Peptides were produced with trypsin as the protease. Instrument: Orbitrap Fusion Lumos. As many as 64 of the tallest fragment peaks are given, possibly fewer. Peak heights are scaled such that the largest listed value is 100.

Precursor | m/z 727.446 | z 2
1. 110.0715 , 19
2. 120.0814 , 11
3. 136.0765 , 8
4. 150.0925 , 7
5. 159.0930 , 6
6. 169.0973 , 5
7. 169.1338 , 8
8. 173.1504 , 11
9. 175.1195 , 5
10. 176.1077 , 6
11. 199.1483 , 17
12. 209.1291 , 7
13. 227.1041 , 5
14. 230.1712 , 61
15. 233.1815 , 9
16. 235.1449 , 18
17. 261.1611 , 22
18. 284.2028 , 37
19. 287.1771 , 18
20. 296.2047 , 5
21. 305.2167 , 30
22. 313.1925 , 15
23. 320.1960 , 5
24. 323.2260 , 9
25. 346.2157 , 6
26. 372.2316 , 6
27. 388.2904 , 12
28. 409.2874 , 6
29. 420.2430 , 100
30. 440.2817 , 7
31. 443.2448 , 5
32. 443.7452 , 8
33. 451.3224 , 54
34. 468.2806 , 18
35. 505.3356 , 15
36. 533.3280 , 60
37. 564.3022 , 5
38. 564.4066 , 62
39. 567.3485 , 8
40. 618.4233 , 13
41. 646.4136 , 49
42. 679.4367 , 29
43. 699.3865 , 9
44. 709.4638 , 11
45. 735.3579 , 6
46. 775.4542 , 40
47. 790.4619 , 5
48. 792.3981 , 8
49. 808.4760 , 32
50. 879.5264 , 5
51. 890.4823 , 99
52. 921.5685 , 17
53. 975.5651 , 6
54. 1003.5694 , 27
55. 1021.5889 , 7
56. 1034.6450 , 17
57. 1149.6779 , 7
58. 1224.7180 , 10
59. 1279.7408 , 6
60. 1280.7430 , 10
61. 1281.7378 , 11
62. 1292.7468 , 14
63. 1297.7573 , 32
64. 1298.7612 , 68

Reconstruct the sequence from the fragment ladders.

Precursor m/z = 727.446, charge = 2+, neutral mass = 1452.877 Da.

Reading the y ions from the C-terminus, with water plus a proton (19.018) as the start:
y1 451.3224: +432.3046 = K(+304.21)
y2 564.4066: +113.0842 = L/I
y3 679.4367: +115.0301 = D
y4 808.4760: +129.0393 = E
y5 921.5685: +113.0925 = L/I
y6 1034.6450: +113.0765 = L/I
Between the last y ion and the whole peptide (MH+): 419.24 = D with the terminal +304.21

b-ion ladder, read starting at the N-terminus, from a single proton (1.007):
b1 420.2430: +419.2357 = D with the terminal +304.21
b2 533.3280: +113.0850 = L/I
b3 646.4136: +113.0856 = L/I
b4 775.4542: +129.0406 = E
b5 890.4823: +115.0281 = D
b6 1003.5694: +113.0871 = L/I
Final b -> MH+ less water: 432.30 = K(+304.21)

Peptide: (+304.21)-DLIEDLK(+304.21) | calculated mass: 1452.868 Da. These steps cannot tell L from I.

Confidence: 0.99
Peak labels:
- 305.2167: whole tag
- 420.2430: b_1
- 451.3224: y_1
- 505.3356: a_2
- 533.3280: b_2
- 564.4066: y_2
- 618.4233: a_3
- 646.4136: b_3
- 679.4367: y_3
- 775.4542: b_4
- 790.4619: y_4-H2O
- 808.4760: y_4
- 890.4823: b_5
- 921.5685: y_5
- 1003.5694: b_6
- 1034.6450: y_6